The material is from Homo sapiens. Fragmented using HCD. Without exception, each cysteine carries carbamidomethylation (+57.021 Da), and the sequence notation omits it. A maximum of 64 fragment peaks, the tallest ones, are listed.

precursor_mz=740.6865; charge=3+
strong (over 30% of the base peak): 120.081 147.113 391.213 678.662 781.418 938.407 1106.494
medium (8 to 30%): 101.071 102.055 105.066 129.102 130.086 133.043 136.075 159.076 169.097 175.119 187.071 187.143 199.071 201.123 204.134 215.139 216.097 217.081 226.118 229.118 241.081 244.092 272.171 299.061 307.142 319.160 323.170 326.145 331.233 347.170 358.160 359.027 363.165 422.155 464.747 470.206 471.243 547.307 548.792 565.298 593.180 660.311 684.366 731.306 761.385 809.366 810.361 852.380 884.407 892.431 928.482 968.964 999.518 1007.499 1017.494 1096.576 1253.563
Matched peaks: 147.113 -> y1 +K, 331.233 -> y3 +LA, 547.307 -> y5 +TD, 684.366 -> y6 +H, 781.418 -> y7 +P, 391.213 -> y7++, 928.482 -> y8 +F, 464.747 -> y8++, 999.518 -> y9 +A, 1096.576 -> y10 +P, 548.792 -> y10++, 968.964 -> y17++, 1017.494 -> y18++ +P, 678.662 -> y18+++, 187.071 -> b2 +DA, 129.102 -> y1-H2O, 130.086 -> y1-NH3, 201.123 -> y2-NH3, 363.165 -> b4-H2O, 159.076 -> a2, 169.097 -> int AP, 199.071 -> int TD-H2O, 217.081 -> int TD, 226.118 -> int PQ, 229.118 -> int DL, 323.170 -> int PPQ, 358.160 -> int LED, 565.298 -> int PPQLE, 101.071 -> immonium Q, 102.055 -> immonium E, 120.081 -> immonium F
Proposed peptide: DAPPQLEDEEPAFPHTDLAK
Confidence: near certain, 99%
Alternative assignments: none
Modifications: none; Monoisotopic mass: 2219.0382 Da; Precursor error: -0.3 ppm; Explained intensity: 58%; Cleavages seen: 10 of 19; Species: Homo sapiens